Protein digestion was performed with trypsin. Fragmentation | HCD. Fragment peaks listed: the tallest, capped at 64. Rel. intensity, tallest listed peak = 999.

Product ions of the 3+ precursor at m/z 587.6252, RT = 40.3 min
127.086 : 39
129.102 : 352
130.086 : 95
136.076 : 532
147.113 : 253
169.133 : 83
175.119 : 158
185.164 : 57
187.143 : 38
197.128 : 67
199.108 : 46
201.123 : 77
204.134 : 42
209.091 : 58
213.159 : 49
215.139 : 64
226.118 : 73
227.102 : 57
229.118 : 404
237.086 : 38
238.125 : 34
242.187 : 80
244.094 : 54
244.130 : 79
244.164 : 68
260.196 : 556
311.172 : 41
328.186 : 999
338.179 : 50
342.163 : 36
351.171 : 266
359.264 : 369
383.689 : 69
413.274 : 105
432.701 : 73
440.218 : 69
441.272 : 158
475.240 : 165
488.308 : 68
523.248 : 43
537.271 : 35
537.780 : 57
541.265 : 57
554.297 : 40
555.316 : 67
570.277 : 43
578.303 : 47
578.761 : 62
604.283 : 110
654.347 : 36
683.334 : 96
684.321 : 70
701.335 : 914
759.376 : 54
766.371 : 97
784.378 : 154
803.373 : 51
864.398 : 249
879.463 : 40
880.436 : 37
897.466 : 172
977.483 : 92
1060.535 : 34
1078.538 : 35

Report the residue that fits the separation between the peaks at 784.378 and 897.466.
It works out to 113.088, which fits leucine or isoleucine (L/I) (residue mass 113.084).

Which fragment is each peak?
imm. Y 136.076, internal-PV-CO 169.133, y1+ 175.119, internal-TL-CO 187.143, internal-PV 197.128, internal-TL 215.139, b2-H2O+ 226.118, b2-NH3+ 227.102, y3++ 238.125, internal-NE 244.094, b2+ 244.130, internal-PVN 311.172, y2+ 338.179, y5-H2O++ 342.163, y5++ 351.171, b7-H2O++ 383.689, y6++ 432.701, y3+ 475.240, b5-NH3+ 537.271, internal-PVNET 541.265, b5+ 554.297, y4+ 604.283, internal-PVNETL 654.347, b6+ 683.334, y5-NH3+ 684.321, y5+ 701.335, y12++ 759.376, b7-H2O+ 766.371, b7+ 784.378, y6+ 864.398, b8-H2O+ 879.463, b8-NH3+ 880.436, b8+ 897.466, y7+ 977.483, b9+ 1060.535, y8+ 1078.538

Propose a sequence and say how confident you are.
KDPVNETLYPEHYR (very strong)

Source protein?
DNA (cytosine-5)-methyltransferase 1 (Dnmt1, P13864), residues 965 to 978.